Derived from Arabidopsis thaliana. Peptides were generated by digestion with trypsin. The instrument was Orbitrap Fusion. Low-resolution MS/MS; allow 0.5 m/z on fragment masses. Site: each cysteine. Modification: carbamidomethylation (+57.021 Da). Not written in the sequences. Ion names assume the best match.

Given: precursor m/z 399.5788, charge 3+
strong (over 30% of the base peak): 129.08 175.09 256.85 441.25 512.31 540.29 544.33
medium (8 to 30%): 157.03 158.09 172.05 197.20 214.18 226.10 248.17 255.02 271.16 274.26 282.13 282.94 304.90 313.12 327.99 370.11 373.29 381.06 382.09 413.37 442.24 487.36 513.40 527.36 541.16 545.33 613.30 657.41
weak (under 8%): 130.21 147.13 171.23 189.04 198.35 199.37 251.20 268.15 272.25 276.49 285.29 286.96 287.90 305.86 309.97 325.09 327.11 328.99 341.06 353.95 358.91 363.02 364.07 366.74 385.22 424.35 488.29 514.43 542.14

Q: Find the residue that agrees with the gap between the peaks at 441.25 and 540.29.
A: The residue matching the gap of 99.04 is valine (V), residue mass 99.07.

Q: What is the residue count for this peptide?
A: The peptide has 11 residues.

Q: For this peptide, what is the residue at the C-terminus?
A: R (arginine).

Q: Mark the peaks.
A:
175.09 y1
274.26 y2
373.29 y3
487.36 y4
544.33 y5
657.41 y6
214.18 b2
441.25 b4
540.29 b5
271.16 b5^2+
442.24 b4 13C
488.29 y4 13C
541.16 b5 13C
545.33 y5 13C

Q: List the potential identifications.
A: GRLNVLGNVVR, 0.99

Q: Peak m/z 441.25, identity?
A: The annotation at m/z 441.25 is b4, which stands for the first 4 residues (GRLN), charge 1+.